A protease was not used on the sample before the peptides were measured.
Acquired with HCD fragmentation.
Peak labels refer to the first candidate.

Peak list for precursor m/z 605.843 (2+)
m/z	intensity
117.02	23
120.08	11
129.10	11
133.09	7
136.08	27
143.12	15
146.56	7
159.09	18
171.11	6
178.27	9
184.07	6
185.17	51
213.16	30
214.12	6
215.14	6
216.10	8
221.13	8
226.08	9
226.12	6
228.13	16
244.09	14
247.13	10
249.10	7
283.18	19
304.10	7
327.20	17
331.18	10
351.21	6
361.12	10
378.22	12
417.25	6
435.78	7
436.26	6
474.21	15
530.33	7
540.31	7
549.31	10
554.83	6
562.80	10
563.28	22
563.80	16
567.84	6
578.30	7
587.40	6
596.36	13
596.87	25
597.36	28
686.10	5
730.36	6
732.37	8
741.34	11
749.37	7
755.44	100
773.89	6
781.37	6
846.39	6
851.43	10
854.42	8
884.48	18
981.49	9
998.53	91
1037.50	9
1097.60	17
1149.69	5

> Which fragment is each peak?
417.25 (y3 +ERL), 530.33 (y4 +L), 755.44 (y6 +PQ), 378.22 (y6++), 884.48 (y7 +E), 998.53 (y8 +N), 1097.60 (y9 +V), 549.31 (y9++), 213.16 (b2 +IV), 327.20 (b3 +N), 981.49 (y8-NH3), 185.17 (a2), 214.12 (internal VN), 216.10 (internal NE-CO), 226.08 (internal NE-H2O), 226.12 (internal PQ), 244.09 (internal NE)

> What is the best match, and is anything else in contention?
  IVNEPQLERL (almost certain, 99%)